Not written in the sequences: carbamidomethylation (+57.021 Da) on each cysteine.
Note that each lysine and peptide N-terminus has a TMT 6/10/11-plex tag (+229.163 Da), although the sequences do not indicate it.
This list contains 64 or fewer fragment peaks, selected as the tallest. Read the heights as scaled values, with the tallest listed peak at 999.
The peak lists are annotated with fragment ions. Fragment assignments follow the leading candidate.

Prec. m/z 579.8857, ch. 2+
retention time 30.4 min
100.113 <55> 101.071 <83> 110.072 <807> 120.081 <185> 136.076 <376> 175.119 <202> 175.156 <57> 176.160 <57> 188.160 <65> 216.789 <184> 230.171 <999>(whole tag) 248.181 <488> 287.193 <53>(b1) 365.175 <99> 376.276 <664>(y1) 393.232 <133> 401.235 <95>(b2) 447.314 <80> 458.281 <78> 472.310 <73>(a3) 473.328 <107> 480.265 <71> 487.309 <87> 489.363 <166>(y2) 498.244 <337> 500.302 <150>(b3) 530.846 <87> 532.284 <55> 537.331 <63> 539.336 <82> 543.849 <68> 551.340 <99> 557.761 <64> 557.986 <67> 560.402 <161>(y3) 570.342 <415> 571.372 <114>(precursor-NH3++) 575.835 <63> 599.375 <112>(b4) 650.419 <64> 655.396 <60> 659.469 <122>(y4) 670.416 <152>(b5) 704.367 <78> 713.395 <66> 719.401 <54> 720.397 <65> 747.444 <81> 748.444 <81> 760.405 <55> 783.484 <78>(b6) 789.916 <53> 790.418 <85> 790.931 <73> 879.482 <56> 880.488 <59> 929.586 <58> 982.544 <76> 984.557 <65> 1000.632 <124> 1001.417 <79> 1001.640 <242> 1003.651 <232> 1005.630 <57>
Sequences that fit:
1. GNVVAIK [almost certain]
Error: +2.6 ppm
Cleavages seen: 6 of 6
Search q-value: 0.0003
Source protein: Atrial natriuretic peptide receptor 2 (Npr2, P16067)
Species: Rattus norvegicus
Measured neutral mass: 1157.757 Da

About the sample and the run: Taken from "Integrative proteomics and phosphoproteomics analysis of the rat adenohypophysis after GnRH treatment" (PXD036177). Origin (species): Rattus norvegicus. Sample conditions: material: adenohypophysis; multiplexed conditions: negative control and GnRH (gonadorelin) treated. Proteins were cut into peptides with trypsin. Spectra from Q Exactive HF, fragmentation method HCD.